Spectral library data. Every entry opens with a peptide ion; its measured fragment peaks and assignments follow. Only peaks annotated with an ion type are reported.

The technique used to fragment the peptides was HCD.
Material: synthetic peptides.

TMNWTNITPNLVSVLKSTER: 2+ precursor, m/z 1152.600
175.118: 5.7 (y1); 205.101: 5.2 (a2); 233.095: 8.7 (b2); 273.135: 8.0 (NW-CO internal); 301.129: 8.2 (NW internal); 329.180: 5.2 (TNI internal)
347.139: 21.8 (b3); 384.168: 5.9 (NWT-H2O internal); 402.177: 5.3 (NWT internal); 405.212: 4.6 (y3); 492.241: 14.7 (y4); 505.223: 8.3 (a4)
533.219: 7.1 (b4); 616.252: 4.9 (b5-H2O); 620.338: 9.8 (y5); 731.286: 6.4 (b6-NH3); 733.422: 11.4 (y6); 748.307: 7.4 (b6)
844.369: 10.2 (b7-NH3); 861.387: 14.0 (b7); 919.523: 17.2 (y8); 945.414: 6.5 (b8-NH3); 962.440: 5.5 (b8); 1018.593: 10.9 (y9)
1144.086: 12.6 (parent-NH3 2+); 1245.709: 5.3 (y11); 1325.748: 4.8 (y12-NH3); 1342.769: 100.0 (y12); 1443.818: 58.6 (y13); 1556.903: 13.0 (y14)
1670.948: 15.6 (y15)
Estimated confidence: 90%